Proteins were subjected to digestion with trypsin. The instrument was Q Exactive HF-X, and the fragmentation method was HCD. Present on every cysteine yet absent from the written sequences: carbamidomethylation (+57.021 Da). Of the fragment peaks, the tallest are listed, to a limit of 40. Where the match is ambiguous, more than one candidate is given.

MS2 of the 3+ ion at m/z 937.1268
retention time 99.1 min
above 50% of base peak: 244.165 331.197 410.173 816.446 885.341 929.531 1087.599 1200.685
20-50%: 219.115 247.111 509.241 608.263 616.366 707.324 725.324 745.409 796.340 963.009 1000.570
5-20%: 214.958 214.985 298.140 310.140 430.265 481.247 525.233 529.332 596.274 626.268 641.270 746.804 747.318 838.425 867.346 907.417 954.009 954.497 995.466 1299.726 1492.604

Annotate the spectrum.
a2+ 219.115
y2+ 244.165
b2+ 247.111
internal PPD 310.140
y3+ 331.197
b3+ 410.173
y4+ 430.265
a4+ 481.247
b4+ 509.241
internal PPDSAG 525.233
y5+ 529.332
b5+ 596.274
y6+ 616.366
b6+ 725.324
y7+ 745.409
y8+ 816.446
b7-H2O+ 867.346
b7+ 885.341
y9+ 929.531
y20-H2O++ 954.009
y20-NH3++ 954.497
y20++ 963.009
y10+ 1000.570
y11+ 1087.599
y12+ 1200.685
b14-H2O+ 1492.604

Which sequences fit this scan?
M[Oxidation]VYVSECPPDSAGTVLSALAESVVSPK (confidence 0.99)

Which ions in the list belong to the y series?
y2, y3, y4, y5, y6, y7, y8, y9, y10, y11, y12 and y20.

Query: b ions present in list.
b2, b3, b4, b5, b6 and b7.

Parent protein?
Mitochondrial Processing Peptidase alpha subunit (MPP, D8LCU2), residues 136 to 162.